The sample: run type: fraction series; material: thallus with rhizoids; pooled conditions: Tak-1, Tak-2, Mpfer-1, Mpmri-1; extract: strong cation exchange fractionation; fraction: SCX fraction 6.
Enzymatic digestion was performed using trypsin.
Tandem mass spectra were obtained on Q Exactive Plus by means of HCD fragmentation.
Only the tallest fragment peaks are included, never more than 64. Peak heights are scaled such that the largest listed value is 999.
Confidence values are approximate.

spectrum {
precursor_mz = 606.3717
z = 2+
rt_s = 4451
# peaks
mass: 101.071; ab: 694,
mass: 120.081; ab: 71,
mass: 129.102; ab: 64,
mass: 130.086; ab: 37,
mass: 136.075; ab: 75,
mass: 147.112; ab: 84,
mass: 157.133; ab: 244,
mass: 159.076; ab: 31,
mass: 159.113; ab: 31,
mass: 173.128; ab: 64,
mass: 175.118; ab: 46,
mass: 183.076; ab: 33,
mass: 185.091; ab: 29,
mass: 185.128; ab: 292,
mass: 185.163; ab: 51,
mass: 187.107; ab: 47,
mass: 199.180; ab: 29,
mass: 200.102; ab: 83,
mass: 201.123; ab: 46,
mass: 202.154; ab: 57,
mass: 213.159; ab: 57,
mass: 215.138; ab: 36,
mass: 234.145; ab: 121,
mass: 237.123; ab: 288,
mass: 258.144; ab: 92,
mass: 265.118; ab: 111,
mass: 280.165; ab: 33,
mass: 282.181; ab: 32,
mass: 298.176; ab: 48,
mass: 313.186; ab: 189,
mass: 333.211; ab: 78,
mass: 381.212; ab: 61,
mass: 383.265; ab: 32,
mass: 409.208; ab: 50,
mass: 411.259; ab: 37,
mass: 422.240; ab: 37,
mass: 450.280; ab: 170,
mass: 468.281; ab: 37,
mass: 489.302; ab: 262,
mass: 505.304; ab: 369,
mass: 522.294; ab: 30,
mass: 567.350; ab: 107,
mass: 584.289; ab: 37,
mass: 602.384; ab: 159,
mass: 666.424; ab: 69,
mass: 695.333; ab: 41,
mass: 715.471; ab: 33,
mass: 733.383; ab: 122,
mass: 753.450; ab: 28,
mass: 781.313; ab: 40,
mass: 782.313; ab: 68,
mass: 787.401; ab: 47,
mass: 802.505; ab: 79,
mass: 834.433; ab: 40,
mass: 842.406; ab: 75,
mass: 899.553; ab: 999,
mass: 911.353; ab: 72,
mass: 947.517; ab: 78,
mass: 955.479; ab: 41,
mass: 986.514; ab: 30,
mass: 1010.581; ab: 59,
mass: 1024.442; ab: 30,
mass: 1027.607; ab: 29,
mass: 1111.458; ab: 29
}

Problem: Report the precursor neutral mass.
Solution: Mass (neutral) 1210.729 Da, computed as (m/z − 1.00728) × 2.

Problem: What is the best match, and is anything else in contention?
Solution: LAQPSLIGVVSK
Match confidence: confident

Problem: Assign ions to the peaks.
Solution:
mz,ion
101.071,imm(Q)
129.102,y1-18
130.086,y1-17
147.112,y1
157.133,a2
159.113,internal VS-28
173.128,internal SL-28
185.091,internal PS
185.128,b2
187.107,internal VS
200.102,internal AQ
201.123,internal SL
234.145,y2
280.165,internal PSL-18
298.176,internal PSL
313.186,b3
333.211,y3
383.265,internal LIGV
411.259,internal PSLI
450.280,y9^2+
468.281,internal PSLIG
489.302,y5
505.304,y10-18^2+
567.350,internal PSLIGV
602.384,y6
715.471,y7
802.505,y8
899.553,y9
1010.581,y10-17
1027.607,y10
Probably mixed in: SAVIFGYGDVGK, 2+, precursor 606.82. Ions: b2 159.076, b3 258.144, y7 695.333, y8 842.406, y9 955.479